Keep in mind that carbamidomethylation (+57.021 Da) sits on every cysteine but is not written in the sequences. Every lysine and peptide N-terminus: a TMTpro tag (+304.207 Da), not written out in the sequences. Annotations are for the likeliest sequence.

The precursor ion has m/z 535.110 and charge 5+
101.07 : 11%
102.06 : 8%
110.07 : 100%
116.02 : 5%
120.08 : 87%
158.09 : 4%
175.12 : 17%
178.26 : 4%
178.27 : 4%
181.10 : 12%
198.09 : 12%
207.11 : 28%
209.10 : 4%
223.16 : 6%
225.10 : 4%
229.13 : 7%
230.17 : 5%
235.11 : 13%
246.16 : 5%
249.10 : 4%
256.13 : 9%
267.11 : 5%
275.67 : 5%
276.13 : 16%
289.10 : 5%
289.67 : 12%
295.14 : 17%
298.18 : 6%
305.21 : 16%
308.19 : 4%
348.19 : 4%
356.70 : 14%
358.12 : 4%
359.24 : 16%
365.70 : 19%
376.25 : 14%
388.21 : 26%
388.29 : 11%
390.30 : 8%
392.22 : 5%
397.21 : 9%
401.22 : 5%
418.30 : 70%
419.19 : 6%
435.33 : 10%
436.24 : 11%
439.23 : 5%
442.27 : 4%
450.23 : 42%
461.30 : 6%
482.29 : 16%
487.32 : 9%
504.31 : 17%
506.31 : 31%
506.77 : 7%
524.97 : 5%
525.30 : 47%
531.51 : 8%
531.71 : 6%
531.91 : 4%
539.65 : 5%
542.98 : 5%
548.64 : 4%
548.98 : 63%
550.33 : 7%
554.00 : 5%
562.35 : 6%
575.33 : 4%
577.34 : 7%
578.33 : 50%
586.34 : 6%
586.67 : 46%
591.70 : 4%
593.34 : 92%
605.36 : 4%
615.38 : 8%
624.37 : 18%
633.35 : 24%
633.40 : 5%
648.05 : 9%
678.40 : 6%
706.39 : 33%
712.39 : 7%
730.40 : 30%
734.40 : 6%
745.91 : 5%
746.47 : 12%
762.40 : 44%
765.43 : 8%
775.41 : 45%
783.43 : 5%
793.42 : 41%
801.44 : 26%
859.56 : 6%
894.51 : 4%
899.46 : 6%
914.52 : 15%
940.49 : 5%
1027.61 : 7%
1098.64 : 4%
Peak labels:
mz,ion
175.12,y1 +R
246.16,y2 +A
359.24,y3 +L
506.31,y4 +F
593.34,y5 +S
730.40,y6 +H
365.70,y6++
801.44,y7 +A
401.22,y7++
914.52,y8 +L
1027.61,y9 +L
1098.64,y10 +A
554.00,y12+++ +KE
591.70,y13+++ +I
376.25,b1 +A
504.31,b2 +Q
762.40,b4 +EE
899.46,b5 +H
450.23,b5++
506.77,b6++ +I
482.29,b7+++ +K
525.30,b8+++ +E
548.98,b9+++ +A
586.67,b10+++ +L
624.37,b11+++ +L
648.05,b12+++ +A
158.09,y1-NH3
229.13,y2-NH3
575.33,y5-H2O
712.39,y6-H2O
356.70,y6-H2O++
783.43,y7-H2O
392.22,y7-H2O++
605.36,a3
734.40,a4
531.51,p-H2O^5
531.71,p-NH3^5
207.11,internal-SF-CO
209.10,internal-AH
225.10,internal-HS
235.11,internal-SF
249.10,internal-EH-H2O
267.11,internal-EH
348.19,internal-SFL
562.35,internal-KE
746.47,internal-IKEA
101.07,imm Q
102.06,imm E
110.07,imm H
120.08,imm F
305.21,intact tag
531.91,p-NH3^5 13C
Assignment: AQEEHIKEALLAHSFLAR, 99%
Modified residues: only the fixed ones
Formula: C108[13C]14H197N29[15N]4O33
Cleavages seen: 16 of 17
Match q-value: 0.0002
Protein match: Transmembrane protein 143 (Tmem143, Q8VD26)
Organism: Mus musculus
Order not shown by the fragments: none

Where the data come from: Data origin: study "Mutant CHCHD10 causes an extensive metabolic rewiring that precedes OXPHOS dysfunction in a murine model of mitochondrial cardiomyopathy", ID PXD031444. The material is from Mus musculus. The study asks how mutant CHCHD10 drives metabolic rewiring and the mitochondrial integrated stress response in the heart before bioenergetic failure. Heart tissue from CHCHD10 knock-in mutant mice and wild-type controls was profiled by proteomics. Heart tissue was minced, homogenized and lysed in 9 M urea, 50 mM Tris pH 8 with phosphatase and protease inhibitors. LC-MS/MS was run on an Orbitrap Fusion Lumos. The protease used was trypsin. Instrument: Orbitrap Fusion Lumos (fragmentation by HCD).